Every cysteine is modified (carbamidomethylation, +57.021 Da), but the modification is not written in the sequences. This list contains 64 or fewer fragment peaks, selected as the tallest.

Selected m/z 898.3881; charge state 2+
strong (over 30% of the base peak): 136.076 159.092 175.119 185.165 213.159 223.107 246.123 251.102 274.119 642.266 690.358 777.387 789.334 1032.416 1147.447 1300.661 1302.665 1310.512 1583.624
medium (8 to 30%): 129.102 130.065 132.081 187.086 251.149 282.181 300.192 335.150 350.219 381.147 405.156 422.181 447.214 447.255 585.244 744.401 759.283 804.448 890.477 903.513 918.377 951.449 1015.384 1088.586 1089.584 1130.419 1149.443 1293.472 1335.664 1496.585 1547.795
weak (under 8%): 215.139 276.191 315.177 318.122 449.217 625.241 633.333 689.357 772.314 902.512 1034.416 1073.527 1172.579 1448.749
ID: LVSWYDNEFGYSCR (prob. 0.99)
Molecular formula: C81H110N20O25S | Theoretical neutral mass: 1794.7672 Da | Precursor error: -3.1 ppm | Intensity explained: 64% | Bonds covered: 12 of 13 | Protein: Glyceraldehyde-3-phosphate dehydrogenase (P20287) | Location: 311-324 | Taxon: Schistosoma mansoni | Observed mass: 1794.762 Da
Ions assigned: 136.076 is immonium Y, 159.092 is immonium W, 175.119 is y1+, 185.165 is a2+, 213.159 is b2+, 223.107 is internal YS-CO, 246.123 is internal SW-CO, 251.102 is internal YS, 274.119 is internal SW, 282.181 is b3-H2O+, 300.192 is b3+, 318.122 is y2-NH3+, 335.150 is y2+, 405.156 is y3-NH3+, 422.181 is y3+, 585.244 is y4+, 625.241 is y5-NH3+, 642.266 is y5+, 772.314 is y6-NH3+, 789.334 is y6+, 918.377 is y7+, 1015.384 is y8-NH3+, 1032.416 is y8+, 1130.419 is y9-NH3+, 1147.447 is y9+, 1293.472 is y10-NH3+, 1310.512 is y10+, 1496.585 is y11+, 1583.624 is y12+

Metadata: In terms of species, the sample is from Schistosoma mansoni. Conditions of this sample: material: male head; time: adult, 45 days after mouse infection; sex: male. Enzyme: trypsin.